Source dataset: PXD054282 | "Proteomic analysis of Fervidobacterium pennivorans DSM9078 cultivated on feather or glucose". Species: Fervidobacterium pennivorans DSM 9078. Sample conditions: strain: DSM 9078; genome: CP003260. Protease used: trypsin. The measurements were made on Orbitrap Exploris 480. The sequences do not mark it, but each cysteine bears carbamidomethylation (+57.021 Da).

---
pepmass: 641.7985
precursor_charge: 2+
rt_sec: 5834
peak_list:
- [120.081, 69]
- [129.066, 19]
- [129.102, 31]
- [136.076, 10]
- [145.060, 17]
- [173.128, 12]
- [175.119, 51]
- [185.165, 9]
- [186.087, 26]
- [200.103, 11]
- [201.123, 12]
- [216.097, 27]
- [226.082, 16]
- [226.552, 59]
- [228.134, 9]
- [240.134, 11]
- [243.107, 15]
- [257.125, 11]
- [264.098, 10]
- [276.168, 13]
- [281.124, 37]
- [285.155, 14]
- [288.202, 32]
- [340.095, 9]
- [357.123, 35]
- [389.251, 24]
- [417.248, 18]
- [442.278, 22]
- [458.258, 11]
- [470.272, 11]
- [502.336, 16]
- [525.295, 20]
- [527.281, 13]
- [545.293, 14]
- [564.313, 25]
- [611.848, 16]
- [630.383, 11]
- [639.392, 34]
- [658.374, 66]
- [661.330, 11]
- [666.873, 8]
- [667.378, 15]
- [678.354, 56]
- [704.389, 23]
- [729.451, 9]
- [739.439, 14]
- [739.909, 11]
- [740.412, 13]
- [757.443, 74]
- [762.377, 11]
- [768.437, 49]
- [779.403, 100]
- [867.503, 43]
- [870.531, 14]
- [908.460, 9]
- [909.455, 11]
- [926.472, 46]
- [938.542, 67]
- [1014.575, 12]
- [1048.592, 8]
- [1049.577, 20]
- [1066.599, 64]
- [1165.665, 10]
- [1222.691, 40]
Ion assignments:
m/z 175.12: y1
m/z 288.20: y2
m/z 417.25: y3
m/z 564.31: y4
m/z 678.35: y5
m/z 779.40: y6
m/z 926.47: y7
m/z 226.08: b2
m/z 357.12: b3
m/z 661.33: y5-NH3
m/z 762.38: y6-NH3
m/z 908.46: y7-H2O
m/z 340.10: b3-NH3
m/z 120.08: immonium F
Proposed sequence: [-17.0265]-QNMFTNFEIR
ID confidence: very high
Elemental formula: C57H83N15O17S
Monoisotopic mass: 1281.5812 Da
Precursor mass error: +1.0 ppm
Share of listed intensity explained: 30%
Bonds covered: 8 of 9
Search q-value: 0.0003
Protein match: Oligoendopeptidase F (Ferpe_1520, H9UDJ5)
Taxon: Fervidobacterium pennivorans